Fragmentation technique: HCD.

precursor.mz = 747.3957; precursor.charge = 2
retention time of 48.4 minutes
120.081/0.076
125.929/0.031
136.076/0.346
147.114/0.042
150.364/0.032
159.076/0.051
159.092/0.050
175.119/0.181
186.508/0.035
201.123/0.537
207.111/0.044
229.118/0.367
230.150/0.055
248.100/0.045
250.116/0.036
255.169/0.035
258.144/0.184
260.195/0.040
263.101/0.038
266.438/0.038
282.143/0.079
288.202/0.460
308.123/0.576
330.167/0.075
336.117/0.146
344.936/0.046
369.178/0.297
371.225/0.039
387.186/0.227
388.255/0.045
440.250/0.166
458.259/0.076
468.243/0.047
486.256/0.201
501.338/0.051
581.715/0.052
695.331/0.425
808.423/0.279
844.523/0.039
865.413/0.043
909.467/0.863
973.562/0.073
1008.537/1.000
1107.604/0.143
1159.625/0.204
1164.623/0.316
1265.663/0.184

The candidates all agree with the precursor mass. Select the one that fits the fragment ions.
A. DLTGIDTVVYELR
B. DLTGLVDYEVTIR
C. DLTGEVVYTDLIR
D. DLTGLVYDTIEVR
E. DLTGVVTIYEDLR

E, DLTGVVTIYEDLR. Matched b and y ions stand at 9 for A, 8 for B, 9 for C, 7 for D and 13 for E.

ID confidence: 0.99
What each peak is: y1 at 175.119, y2 at 288.202, y5 at 695.331, y6 at 808.423, y7 at 909.467, y8 at 1008.537, y9 at 1107.604, y10 at 1164.623, y11 at 1265.663, b2 at 229.118, b3 at 330.167, b4 at 387.186, b5 at 486.256, b4-H2O at 369.178, b5-H2O at 468.243, a2 at 201.123, a5 at 458.259, int(TG) at 159.076, int(TGV) at 258.144, int(LTGV) at 371.225, imm Y at 136.076